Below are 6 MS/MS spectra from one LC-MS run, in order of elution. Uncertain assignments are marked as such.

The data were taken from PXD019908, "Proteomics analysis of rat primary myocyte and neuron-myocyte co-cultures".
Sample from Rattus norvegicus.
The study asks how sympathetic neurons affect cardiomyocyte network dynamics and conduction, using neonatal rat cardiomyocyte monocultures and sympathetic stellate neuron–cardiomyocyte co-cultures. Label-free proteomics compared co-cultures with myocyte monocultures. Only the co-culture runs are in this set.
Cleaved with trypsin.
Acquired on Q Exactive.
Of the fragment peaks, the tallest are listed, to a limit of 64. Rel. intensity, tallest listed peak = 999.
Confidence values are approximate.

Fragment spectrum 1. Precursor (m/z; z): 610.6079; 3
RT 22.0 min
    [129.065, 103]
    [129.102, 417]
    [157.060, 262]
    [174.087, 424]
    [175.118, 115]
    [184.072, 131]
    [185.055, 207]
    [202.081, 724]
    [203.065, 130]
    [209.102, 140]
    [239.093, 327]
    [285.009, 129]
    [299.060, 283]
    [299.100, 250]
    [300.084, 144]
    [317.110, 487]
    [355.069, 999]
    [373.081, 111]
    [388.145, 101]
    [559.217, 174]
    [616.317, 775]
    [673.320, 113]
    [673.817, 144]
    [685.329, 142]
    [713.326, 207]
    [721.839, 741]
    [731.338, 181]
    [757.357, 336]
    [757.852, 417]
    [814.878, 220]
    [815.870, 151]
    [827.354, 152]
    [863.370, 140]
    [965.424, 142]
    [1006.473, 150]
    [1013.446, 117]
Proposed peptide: NSDAPSQGGERN[+0.9840]GAQQGR
Probability: 0.90
What each peak is: internal GA at 129.065, a2 at 174.087, y1 at 175.118, b2-H2O at 184.072, b2-NH3 at 185.055, b2 at 202.081, internal SD at 203.065, b3-H2O at 299.100, b3-NH3 at 300.084, b3 at 317.110, b4 at 388.145, y6 at 616.317, y13(2+) at 673.320, y13(2+) 13C at 673.817, y14-NH3(2+) at 713.326, y14(2+) at 721.839, y7 at 731.338, y15(2+) at 757.357, y16(2+) at 814.878

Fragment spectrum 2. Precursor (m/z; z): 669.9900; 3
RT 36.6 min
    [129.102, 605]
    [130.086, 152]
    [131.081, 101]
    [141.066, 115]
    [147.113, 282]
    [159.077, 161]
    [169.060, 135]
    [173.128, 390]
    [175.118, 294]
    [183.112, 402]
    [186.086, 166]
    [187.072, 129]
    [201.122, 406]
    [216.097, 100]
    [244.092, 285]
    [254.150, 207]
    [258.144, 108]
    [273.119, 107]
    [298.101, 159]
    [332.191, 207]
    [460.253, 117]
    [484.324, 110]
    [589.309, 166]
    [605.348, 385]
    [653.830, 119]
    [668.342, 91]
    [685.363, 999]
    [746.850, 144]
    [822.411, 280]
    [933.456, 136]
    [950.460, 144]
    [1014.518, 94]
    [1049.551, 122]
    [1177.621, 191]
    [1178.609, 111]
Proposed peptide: LSANEGEEGAVQHPQQGQK as its M+1 isotope
Probability: 0.98
What each peak is: y1-H2O at 129.102, y1-NH3 at 130.086, internal SA-CO at 131.081, internal SA-H2O at 141.066, y1 at 147.113, internal SA at 159.077, internal EG-H2O at 169.060, a2 at 173.128, b2-H2O at 183.112, internal AN at 186.086, internal EG at 187.072, b2 at 201.122, internal NE-CO at 216.097, internal NE at 244.092, b3-H2O at 254.150, y2-NH3 at 258.144, internal SAN at 273.119, y3 at 332.191, y4 at 460.253, y11(2+) at 589.309, y12(2+) at 653.830, y6-NH3 at 668.342, y6 at 685.363, y14(2+) at 746.850, y7 at 822.411, y8-NH3 at 933.456, y9 at 1049.551, y11 at 1177.621

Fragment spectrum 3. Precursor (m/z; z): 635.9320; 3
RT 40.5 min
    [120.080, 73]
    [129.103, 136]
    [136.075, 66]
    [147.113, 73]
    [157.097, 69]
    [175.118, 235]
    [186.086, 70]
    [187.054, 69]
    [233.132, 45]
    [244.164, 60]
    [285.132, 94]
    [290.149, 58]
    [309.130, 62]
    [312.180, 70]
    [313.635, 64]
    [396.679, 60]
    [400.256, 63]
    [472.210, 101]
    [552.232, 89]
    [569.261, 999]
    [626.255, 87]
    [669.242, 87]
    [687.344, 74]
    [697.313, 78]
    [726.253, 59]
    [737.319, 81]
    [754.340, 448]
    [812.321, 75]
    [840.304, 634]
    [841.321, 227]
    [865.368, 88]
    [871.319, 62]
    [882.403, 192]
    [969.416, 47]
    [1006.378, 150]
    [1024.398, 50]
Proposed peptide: C[+39.9949]APGYHGNPSQGQPC[+57.0215]HR
Probability: 0.65
Also possible: anything else, probability 0.35
What each peak is: immonium Y at 136.075, y1 at 175.118, internal QG at 186.086, a2 at 187.054, y4(2+) at 285.132, internal HGN at 309.130, y2 at 312.180, y3 at 472.210, y4-NH3 at 552.232, y4 at 569.261, b6 at 669.242, y5 at 697.313, b7 at 726.253, y6-NH3 at 737.319, y6 at 754.340, b8 at 840.304, y7-NH3 at 865.368, y7 at 882.403, y8 at 969.416, b10-H2O at 1006.378, b10 at 1024.398

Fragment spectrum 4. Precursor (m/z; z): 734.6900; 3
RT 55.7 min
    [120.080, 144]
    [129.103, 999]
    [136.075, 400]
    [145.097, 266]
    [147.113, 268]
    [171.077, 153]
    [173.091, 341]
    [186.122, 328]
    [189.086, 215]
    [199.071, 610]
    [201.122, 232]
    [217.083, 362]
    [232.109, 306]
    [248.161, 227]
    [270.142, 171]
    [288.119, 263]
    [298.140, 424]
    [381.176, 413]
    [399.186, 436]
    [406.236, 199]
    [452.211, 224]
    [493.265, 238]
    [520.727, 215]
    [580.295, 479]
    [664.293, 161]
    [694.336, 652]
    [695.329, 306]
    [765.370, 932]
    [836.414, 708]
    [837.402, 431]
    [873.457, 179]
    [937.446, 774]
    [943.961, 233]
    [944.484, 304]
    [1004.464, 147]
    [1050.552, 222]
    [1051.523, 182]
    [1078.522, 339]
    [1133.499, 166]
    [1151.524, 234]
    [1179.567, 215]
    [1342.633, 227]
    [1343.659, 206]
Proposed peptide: ESVTADAGKYEITAANSSGTTK as its M+1 isotope
Probability: 0.99
What each peak is: y1-H2O at 129.103, immonium Y at 136.075, internal TA-CO at 145.097, y1 at 147.113, internal TA at 173.091, internal GK at 186.122, a2 at 189.086, b2-H2O at 199.071, internal VT at 201.122, b2 at 217.083, y2 at 248.161, internal TAD at 288.119, b3-H2O at 298.140, b4-H2O at 399.186, y4 at 406.236, y5 at 493.265, y6 at 580.295, y7 at 694.336, y8 at 765.370, y9 at 836.414, y10 at 937.446, b10-H2O at 1004.464, y11 at 1050.552, b11-H2O at 1133.499, b11 at 1151.524, y12 at 1179.567, y13 at 1342.633

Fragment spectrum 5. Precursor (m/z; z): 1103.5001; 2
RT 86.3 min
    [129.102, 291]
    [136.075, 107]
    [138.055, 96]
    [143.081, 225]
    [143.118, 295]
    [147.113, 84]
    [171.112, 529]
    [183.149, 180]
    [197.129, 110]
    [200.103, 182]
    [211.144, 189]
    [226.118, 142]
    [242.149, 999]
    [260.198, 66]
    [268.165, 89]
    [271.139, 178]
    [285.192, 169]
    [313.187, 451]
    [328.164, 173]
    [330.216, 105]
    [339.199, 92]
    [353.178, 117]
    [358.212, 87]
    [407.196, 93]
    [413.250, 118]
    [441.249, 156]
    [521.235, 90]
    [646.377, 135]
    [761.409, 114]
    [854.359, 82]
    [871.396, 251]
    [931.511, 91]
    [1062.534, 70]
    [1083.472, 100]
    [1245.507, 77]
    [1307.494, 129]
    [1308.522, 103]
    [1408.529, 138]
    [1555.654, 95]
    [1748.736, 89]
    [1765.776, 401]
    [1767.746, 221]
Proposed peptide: GIAAQPLFTGYC[+57.0215]NYENKME
Probability: 0.90
What each peak is: immonium Y at 136.075, internal AA at 143.081, a2 at 143.118, b2 at 171.112, internal PL-CO at 183.149, internal AQ at 200.103, internal PL at 211.144, internal QP at 226.118, b3 at 242.149, internal AAQ at 271.139, a4 at 285.192, b4 at 313.187, internal QPL at 339.199, internal PLF at 358.212, y3 at 407.196, a5 at 413.250, b5 at 441.249, y4 at 521.235, y10 at 1307.494, y11 at 1408.529, y14-NH3 at 1748.736, y14 at 1765.776

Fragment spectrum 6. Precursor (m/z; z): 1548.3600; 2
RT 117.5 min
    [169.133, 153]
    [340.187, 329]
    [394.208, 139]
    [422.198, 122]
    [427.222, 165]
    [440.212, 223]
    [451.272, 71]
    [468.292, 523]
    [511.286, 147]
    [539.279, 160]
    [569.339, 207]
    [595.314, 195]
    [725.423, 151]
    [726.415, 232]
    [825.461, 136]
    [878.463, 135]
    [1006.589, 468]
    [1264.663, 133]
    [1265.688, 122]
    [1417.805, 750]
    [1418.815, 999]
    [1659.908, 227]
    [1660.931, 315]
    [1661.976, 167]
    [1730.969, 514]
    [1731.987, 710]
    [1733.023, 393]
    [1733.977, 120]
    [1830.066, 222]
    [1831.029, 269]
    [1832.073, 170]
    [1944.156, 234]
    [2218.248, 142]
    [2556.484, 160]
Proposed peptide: VEGGPVPLESSVLVAIEPAGSVPALGVTPPVR as its M+2 isotope
Probability: 0.90
What each peak is: internal PLE at 340.187, b5-H2O at 422.198, b5 at 440.212, y4-NH3 at 451.272, y4 at 468.292, a6 at 511.286, b6 at 539.279, y5 at 569.339, y7 at 725.423, b9 at 878.463, y10 at 1006.589, b13 at 1264.663, y15 at 1417.805, y15 13C at 1418.815, y17 at 1659.908, y18 at 1730.969, y18 13C at 1731.987, y19 at 1830.066